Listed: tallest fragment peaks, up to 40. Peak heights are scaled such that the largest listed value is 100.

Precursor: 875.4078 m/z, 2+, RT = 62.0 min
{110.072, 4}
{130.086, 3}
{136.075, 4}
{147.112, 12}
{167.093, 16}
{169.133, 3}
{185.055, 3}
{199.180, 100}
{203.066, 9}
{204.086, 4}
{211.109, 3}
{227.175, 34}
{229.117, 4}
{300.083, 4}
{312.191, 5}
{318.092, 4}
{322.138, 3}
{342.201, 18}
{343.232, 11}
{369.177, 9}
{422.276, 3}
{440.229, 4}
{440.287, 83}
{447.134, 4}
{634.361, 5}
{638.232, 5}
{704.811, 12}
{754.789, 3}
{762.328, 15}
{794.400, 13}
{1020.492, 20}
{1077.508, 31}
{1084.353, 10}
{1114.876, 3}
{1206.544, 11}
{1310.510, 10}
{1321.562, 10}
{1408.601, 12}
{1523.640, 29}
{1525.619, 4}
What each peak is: y(1) (147.11), y(3) (343.23), y(4) (440.29), y(5) (634.36), y(6) (794.40), y(8) (1020.49), y(9) (1077.51), y(10) (1206.54), y(11) (1321.56), y(12) (1408.60), y(12)++ (704.81), y(13) (1523.64), y(13)++ (762.33), b(2) (227.18), b(3) (342.20), b(11) (1310.51), y(1)-NH3 (130.09), y(4)-H2O (422.28), a(2) (199.18), internal DS-H2O (185.06), internal DS (203.07), internal ID (229.12), internal DSD-H2O (300.08), internal DSD (318.09), internal DSDE (447.13), imm(H) (110.07)
Possible identities: {"IIDSDEGPEC(+57.02)H(+57.02)PPVK": "90%"}
Calculated mass: 1748.8040 Da | Error: -1.7 ppm | Cleavages seen: 11 of 14 | Observed mass: 1748.801 Da

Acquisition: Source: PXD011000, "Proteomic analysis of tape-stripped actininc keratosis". The specimen is from Homo sapiens. Proteins were subjected to digestion with trypsin. Fragmentation by HCD; spectra measured on Q Exactive.